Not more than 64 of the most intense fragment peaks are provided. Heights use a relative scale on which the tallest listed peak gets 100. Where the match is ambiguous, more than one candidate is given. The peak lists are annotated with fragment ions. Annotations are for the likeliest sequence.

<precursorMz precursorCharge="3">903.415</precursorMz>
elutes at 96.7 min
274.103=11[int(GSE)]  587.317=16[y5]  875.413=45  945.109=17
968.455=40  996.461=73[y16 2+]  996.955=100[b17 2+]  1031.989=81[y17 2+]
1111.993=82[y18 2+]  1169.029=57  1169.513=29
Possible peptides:
* VGSELC(+57.02)AGWEEQFEVDREPSLDR (weak)
Neutral mass: 2707.223 Da

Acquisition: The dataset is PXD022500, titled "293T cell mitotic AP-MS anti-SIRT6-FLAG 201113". This sample is of Homo sapiens origin. Sample details: strain: HEK293T; material: cells; treatment: paclitaxel (mitotic arrest); time: mitosis; medium: DMEM with 10% fetal bovine serum; extract: anti-FLAG immunoprecipitation, in-gel digest. enzyme=trypsin. Peptides were fragmented with HCD and the spectra were recorded on Q Exactive HF.